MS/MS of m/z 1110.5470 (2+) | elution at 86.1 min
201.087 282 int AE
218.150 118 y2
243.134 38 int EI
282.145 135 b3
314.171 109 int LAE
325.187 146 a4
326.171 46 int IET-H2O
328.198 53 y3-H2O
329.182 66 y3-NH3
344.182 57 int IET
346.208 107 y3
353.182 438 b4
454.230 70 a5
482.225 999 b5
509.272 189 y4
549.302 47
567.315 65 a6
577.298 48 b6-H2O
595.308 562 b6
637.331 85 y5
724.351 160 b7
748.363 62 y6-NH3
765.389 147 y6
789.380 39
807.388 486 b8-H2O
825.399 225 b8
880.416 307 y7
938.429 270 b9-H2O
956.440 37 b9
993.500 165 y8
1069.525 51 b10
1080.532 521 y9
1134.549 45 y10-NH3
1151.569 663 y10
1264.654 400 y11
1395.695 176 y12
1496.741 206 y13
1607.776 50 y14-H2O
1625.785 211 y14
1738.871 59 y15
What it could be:
1) [-17.0265]-QGLAEIETMIASLDQQYQAK: 99%
Chemical formula: C96H154N24O34S | Cleavages seen: 16 of 19 | Protein's organism: Synechocystis sp. | Neutral mass: 2219.079 Da | Order taken from the database: Q1-L3, A19-K20

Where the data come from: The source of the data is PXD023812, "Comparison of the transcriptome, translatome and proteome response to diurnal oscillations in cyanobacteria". The biological material was derived from Synechocystis sp. PCC 6803 substr. GT-I. The sample: strain: PCC 6803 substrain GT-I; material: cells; medium: BG-11; setting: turbidostat photobioreactor, artificial day-night light regime, 7% CO2. For digestion, trypsin was used. Spectra were recorded on Q Exactive HF using HCD fragmentation.